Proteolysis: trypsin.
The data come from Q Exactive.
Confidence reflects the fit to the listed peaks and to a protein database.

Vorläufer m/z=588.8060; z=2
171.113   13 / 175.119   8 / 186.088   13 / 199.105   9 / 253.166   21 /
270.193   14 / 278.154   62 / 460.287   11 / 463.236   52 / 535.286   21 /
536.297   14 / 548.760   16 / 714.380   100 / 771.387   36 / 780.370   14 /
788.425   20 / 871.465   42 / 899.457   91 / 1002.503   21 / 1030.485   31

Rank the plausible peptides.
* IRVETDGQMK: secure

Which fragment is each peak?
186.09 int. GQ | 253.17 b2-NH3 | 270.19 b2 | 278.15 y2 | 463.24 y4 | 714.38 b6 | 871.47 a8 | 899.46 b8

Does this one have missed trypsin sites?
Missed sites: 1, after R2.